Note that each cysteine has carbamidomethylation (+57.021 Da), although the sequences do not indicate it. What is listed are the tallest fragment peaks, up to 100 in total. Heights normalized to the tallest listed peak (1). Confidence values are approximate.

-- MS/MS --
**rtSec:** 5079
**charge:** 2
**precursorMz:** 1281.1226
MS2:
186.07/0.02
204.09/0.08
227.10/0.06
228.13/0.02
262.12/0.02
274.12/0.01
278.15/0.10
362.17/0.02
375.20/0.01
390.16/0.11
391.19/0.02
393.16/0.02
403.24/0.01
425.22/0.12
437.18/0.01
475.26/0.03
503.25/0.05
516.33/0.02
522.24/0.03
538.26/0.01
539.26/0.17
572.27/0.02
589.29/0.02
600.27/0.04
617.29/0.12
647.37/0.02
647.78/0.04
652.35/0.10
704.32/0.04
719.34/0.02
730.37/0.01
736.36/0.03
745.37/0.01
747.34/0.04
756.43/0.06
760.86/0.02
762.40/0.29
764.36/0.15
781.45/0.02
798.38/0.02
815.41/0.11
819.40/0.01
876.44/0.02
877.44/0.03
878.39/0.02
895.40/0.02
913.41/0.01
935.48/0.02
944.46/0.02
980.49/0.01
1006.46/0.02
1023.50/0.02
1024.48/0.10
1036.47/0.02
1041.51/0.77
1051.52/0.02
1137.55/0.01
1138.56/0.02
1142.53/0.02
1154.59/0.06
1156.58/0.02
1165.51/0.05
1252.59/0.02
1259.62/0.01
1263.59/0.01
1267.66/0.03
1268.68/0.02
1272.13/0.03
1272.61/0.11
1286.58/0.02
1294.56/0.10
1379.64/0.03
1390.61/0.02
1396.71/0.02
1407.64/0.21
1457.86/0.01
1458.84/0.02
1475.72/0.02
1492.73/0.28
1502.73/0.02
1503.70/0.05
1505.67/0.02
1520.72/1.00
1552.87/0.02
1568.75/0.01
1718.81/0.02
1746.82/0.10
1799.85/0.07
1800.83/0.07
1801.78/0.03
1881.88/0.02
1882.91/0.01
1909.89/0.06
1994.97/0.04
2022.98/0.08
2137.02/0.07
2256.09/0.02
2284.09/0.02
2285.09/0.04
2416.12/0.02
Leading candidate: RVFIMDNCEELIPEYLNFMK
Confidence: 0.90
Modified residues: only the fixed ones
Explained intensity: 84%
Bonds covered: 16 of 19
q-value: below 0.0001
Taxon: Nasonia vitripennis
Fragment ions: 227.10 -> internal PE, 228.13 -> internal LN, 262.12 -> internal NF, 278.15 -> y(2), 375.20 -> internal LNF, 390.16 -> internal PEY, 391.19 -> internal YLN, 393.16 -> internal NFM, 403.24 -> b(3), 425.22 -> y(3), 503.25 -> internal IPEY, 516.33 -> b(4), 522.24 -> y(4)-NH3, 538.26 -> internal YLNF, 539.26 -> y(4), 617.29 -> internal PEYLN, 647.37 -> b(5), 647.78 -> b(10)++, 652.35 -> y(5), 704.32 -> b(11)++, 745.37 -> b(6)-NH3, 760.86 -> b(12)++, 762.40 -> b(6), 764.36 -> internal PEYLNF, 798.38 -> y(6)-NH3, 815.41 -> y(6), 876.44 -> b(7), 944.46 -> y(7), 1023.50 -> y(8)-H2O, 1024.48 -> y(8)-NH3, 1036.47 -> b(8), 1041.51 -> y(8), 1142.53 -> b(18)++, 1154.59 -> y(9), 1165.51 -> b(9), 1272.13 -> prec-H2O++, 1272.61 -> prec-NH3++, 1294.56 -> b(10), 1379.64 -> a(11), 1390.61 -> b(11)-NH3, 1396.71 -> y(11), 1407.64 -> b(11), 1492.73 -> a(12), 1502.73 -> b(12)-H2O, 1503.70 -> b(12)-NH3, 1520.72 -> b(12), 1718.81 -> a(14), 1746.82 -> b(14), 1799.85 -> y(14), 1881.88 -> a(15), 1909.89 -> b(15), 1994.97 -> a(16), 2022.98 -> b(16), 2137.02 -> b(17), 2256.09 -> a(18), 2284.09 -> b(18), 2285.09 -> b(18) isotope

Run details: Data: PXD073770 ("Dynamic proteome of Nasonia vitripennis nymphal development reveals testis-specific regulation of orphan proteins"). The sample material stems from Nasonia vitripennis. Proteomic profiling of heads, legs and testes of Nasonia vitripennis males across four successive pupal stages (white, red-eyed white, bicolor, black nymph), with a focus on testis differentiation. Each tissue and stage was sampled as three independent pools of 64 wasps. Proteins were digested with trypsin. MS instrument: Q Exactive HF.